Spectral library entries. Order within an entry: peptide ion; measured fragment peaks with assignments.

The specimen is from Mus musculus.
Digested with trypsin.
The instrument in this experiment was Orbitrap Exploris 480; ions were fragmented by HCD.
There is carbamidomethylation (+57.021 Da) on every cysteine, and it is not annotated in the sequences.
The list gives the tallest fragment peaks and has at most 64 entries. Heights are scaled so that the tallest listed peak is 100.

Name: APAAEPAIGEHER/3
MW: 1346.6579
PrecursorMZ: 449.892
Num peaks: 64
110.071 20 imm. H
114.091 5
115.086 5
120.080 28
127.086 6
129.102 31
130.086 11
133.043 4
136.075 9
141.102 22 a2
143.081 6
143.118 9
145.097 21
147.113 23
155.081 8
159.113 100
161.117 7
169.097 22 b2
173.092 20
173.128 13
175.119 12 y1
185.091 6
187.108 12
197.129 4
201.123 11
240.134 8 b3
254.150 13
262.139 12
267.108 5
304.162 5 y2
314.146 7 y5(2+)
333.176 9
343.234 27
347.176 8
364.184 9
369.176 11 int. PAAE
381.214 4
430.267 9
441.214 9
442.234 4
454.732 20 y8(2+)
480.244 5
481.248 8
482.250 8
509.209 5
509.305 7
527.318 52
537.265 6 b6
581.291 4 y11-H2O(2+)
582.295 10
583.297 12
584.333 4
627.284 40 y5
628.375 35
630.312 6
692.341 6
693.334 19
694.330 22
710.350 7
711.355 19
727.440 28
740.366 16 y6
811.400 8 y7
908.457 19 y8
Conf.: 99%

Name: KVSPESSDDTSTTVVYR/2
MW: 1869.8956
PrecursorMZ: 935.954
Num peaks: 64
129.102 32
147.112 6
157.097 6
171.112 12
175.119 9 y1
185.091 6
227.102 7
228.170 6 b2
230.113 11
257.160 8
258.143 13
275.171 20
290.080 10
314.133 7 int. SPE
315.202 13 b3
319.105 7
338.182 6 y2
341.090 10
359.101 13
376.218 86
377.112 9
402.143 5
412.128 21
430.138 42
432.192 6
437.249 8 y3
448.148 32
471.290 6
489.302 37
515.227 5 b10-NH3(2+)
516.202 6
531.184 8
533.237 15
543.222 14
560.340 17
561.233 24
626.260 11
637.368 5 y5
644.269 33
647.371 23
661.296 5
662.280 15
772.329 10
778.854 17 y14(2+)
790.340 10
807.407 14
822.371 13 y15(2+)
825.442 8 y7
872.449 6
900.426 9
901.406 9
918.434 100
919.417 17
926.495 18 y8
926.948 6 prec-H2O(2+)
927.463 9
1041.520 13 y9
1156.546 10 y10
1208.470 5
1243.577 14 y11
1330.612 22 y12
1459.654 9 y13
1556.703 36 y14
1643.737 18 y15
Conf.: 99%

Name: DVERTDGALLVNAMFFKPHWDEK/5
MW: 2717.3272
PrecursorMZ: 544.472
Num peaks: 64
110.071 14 imm. H
120.081 59 imm. F
127.087 12
129.102 100 y1-H2O
136.075 23
142.086 8
147.113 13 y1
158.092 12 int. NA-CO
169.097 8
169.133 8
185.164 18
186.087 10 int. NA
187.108 73 a2
187.142 25
191.117 13
197.128 16
199.180 14
214.118 12 int. VN
215.103 10 b2
215.139 18
235.119 11 int. PH
240.133 10
249.159 11
258.144 21 y2-H2O
267.149 9
276.154 18 y2
277.152 8
285.156 8 int. VNA
317.128 9 int. NAM
323.171 10
389.752 8
414.203 10
444.206 13
527.288 10
536.213 11
577.264 18 y4
617.303 23 y9(2+)
630.280 17
682.821 12 y10(2+)
698.382 14
714.316 9 y5
716.479 8
718.343 11 y11(2+)
743.366 23 b14(2+)
773.336 11 b7
775.364 18 y12(2+)
777.502 9
778.503 12
793.364 8 y6-H2O
811.372 71 y6
816.382 10 y13-NH3(2+)
824.901 8 y13(2+)
827.459 14
844.373 34 b8
845.398 10
845.467 11
856.448 17
929.468 8 y15-NH3(2+)
939.459 16 y7
957.461 37 b9
976.512 18
1070.543 13 b10
1086.539 13 y8
1233.616 10 y9
Conf.: 99%